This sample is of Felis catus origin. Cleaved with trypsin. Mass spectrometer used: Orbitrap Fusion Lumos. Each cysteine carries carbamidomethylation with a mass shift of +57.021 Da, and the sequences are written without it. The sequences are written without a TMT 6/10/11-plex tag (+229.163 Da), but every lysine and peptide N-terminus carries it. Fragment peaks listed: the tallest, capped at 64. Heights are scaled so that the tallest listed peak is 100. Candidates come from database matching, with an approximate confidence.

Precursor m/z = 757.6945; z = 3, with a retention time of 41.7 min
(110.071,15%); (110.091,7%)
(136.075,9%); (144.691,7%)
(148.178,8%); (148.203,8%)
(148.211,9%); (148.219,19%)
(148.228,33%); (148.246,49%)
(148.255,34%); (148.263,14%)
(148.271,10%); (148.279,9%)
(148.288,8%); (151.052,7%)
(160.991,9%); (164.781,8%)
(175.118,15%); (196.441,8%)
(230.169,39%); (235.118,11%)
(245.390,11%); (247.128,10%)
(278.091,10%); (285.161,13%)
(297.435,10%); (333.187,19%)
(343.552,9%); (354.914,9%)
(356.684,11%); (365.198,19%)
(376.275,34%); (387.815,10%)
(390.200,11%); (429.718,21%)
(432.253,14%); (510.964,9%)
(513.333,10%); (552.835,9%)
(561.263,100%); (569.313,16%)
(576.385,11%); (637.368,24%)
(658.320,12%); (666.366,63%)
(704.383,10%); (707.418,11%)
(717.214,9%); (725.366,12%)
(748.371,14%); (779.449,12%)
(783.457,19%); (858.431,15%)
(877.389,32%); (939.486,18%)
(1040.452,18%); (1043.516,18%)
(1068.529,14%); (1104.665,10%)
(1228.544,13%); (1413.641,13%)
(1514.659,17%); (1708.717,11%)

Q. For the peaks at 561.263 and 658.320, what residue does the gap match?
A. Spacing 97.057 -> proline (P), residue mass 97.053.

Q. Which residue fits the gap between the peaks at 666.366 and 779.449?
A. The peaks are 113.083 apart, matching leucine or isoleucine (L/I) with residue mass 113.084.

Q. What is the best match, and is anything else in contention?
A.
- GCNPVTGQCECLPHVTGR | 0.98

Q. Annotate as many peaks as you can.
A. 561.263 = b3 | 666.366 = y6 | 230.169 = cleaved tag | 333.187 = y3 | 1043.516 = b8 | 939.486 = y8 | 1040.452 = b17-NH3++ | 1514.659 = y13 | 569.313 = y5 | 175.118 = y1 | 858.431 = b6 | 110.071 = imm H | 1068.529 = y9 | 432.253 = y4 | 1228.544 = y10 | 285.161 = y5++ | 1413.641 = y12 | 779.449 = y7 | 658.320 = b4

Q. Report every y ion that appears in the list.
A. y1, y3, y4, y5, y6, y7, y8, y9, y10, y12 and y13.

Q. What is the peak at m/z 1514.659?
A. The peak at m/z 1514.659 is the ion y13, which here means the last 13 residues (TGQCECLPHVTGR), charge 1+.

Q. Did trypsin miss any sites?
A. No missed sites.

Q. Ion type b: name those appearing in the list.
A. b3, b4, b6 and b8.